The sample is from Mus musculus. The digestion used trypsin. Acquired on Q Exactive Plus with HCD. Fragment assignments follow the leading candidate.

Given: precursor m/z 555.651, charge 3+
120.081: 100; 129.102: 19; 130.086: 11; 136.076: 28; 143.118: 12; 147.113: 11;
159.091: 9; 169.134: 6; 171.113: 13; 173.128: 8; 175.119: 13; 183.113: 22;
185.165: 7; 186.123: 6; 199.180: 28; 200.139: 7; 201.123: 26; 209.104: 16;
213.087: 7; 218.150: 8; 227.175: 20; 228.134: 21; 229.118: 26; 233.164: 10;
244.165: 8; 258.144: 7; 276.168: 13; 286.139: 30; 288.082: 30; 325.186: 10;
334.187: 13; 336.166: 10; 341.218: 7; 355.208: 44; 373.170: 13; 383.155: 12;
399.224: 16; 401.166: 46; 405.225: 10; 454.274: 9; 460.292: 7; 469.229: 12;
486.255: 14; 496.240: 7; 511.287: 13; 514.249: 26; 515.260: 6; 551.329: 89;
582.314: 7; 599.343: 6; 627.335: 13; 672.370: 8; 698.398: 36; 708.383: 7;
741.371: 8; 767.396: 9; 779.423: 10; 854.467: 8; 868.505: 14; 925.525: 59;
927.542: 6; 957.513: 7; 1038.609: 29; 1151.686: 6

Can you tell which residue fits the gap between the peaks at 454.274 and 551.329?
Gap of 97.055 observed, consistent with residue mass 97.053 for proline (P).

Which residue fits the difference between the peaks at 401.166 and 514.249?
Observed 113.083, residue mass 113.084, matched to leucine or isoleucine (L/I).

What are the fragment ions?
y1: 147.11
y2: 218.15
y3: 355.21
y4: 454.27
y5: 551.33
y5^2: 276.17
y6: 698.40
y8: 868.51
y9: 925.53
y10: 1038.61
y11: 1151.69
b2: 229.12
b3: 286.14
b4: 401.17
b5: 514.25
b6: 627.34
b9: 854.47
y1-18: 129.10
y1-17: 130.09
y2-18: 200.14
b4-18: 383.16
b5-18: 496.24
b8-18: 779.42
a2: 201.12
a3: 258.14
a4: 373.17
a5: 486.26
a6: 599.34
int LG-28: 143.12
int LG: 171.11
int II-28: 199.18
int HA: 209.10
int II: 227.18
int LGG: 228.13
int DGD: 288.08
int PVH: 334.19
int ILGG: 341.22
int GDII: 399.22
int PVHA: 405.23
imm F: 120.08

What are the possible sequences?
{"LDGDIILGGLFPVHAK": 0.99}